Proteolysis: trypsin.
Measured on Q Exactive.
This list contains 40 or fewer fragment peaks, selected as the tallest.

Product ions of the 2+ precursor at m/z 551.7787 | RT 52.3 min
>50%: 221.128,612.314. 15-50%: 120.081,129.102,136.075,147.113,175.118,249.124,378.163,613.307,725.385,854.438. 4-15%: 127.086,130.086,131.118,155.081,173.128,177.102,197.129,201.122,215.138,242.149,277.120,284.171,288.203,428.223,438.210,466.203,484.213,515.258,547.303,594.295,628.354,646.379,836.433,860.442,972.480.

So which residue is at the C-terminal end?
Lysine (K).

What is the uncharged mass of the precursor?
1101.543 Da, i.e. (m/z − 1.00728) × 2.

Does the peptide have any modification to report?
No, none.

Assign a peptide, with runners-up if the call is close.
TFELPSSGHK (99%)

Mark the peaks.
imm F 120.081
y1-H2O 129.102
y1-NH3 130.086
y1 147.113
a2 221.128
b2 249.124
int. FE 277.120
y2 284.171
b3 378.163
y4 428.223
int. PSSGH 466.203
y5 515.258
y6-H2O 594.295
y6 612.314
y7 725.385
y8-H2O 836.433
y8 854.438

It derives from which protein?
Gasdermin domain containing 1 (Predicted), isoform CRA_a (Gsdmd, A6HS22), residues 240 to 249.

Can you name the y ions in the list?
y1, y2, y4, y5, y6, y7 and y8.